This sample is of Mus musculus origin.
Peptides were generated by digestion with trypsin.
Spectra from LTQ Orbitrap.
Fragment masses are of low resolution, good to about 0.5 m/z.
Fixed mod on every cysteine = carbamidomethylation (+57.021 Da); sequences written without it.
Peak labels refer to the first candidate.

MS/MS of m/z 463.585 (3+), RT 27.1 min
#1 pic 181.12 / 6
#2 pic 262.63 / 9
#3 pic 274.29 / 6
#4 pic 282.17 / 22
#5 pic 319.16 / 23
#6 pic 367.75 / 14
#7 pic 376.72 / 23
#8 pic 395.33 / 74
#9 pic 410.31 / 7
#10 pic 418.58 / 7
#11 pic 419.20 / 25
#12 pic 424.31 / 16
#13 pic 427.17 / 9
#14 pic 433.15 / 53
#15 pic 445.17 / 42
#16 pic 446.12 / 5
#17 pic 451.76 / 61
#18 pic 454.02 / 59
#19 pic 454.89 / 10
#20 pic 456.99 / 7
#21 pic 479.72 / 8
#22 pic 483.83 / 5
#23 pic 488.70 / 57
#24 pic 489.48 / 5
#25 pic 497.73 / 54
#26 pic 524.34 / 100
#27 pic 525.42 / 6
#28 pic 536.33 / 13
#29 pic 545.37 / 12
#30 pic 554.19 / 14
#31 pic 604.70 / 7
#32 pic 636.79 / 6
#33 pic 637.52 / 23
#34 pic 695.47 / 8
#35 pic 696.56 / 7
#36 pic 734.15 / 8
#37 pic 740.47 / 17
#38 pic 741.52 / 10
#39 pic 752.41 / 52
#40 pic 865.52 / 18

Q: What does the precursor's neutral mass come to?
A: It comes to 1387.733 Da, via (m/z − 1.00728) × 3.

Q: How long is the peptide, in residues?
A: Peptide length = 12 residues.

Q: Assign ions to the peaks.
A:
| m/z | ion |
|---|---|
| 181.12 | y1 |
| 282.17 | y2 |
| 395.33 | y3 |
| 524.34 | y4 |
| 262.63 | y4^2+ |
| 637.52 | y5 |
| 427.17 | y7^2+ |
| 536.33 | b5 |
| 865.52 | b8 |
| 433.15 | b8^2+ |
| 497.73 | b9^2+ |
| 554.19 | b10^2+ |
| 424.31 | b8-H2O^2+ |
| 545.37 | b10-H2O^2+ |
| 319.16 | b6^2+ or y5^2+ |
| 367.75 | b7-H2O^2+ or y6-H2O^2+ |
| 376.72 | b7^2+ or y6^2+ |
| 752.41 | b7 or y6 |
| 525.42 | y4 13C |

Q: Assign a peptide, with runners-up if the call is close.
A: {"K(+6)GESQTDIEITR(+6)": "almost certain, 99%"}

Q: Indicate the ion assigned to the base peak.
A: The ion y4 accounts for m/z 524.34: the last 4 residues (EITR), charge 1+.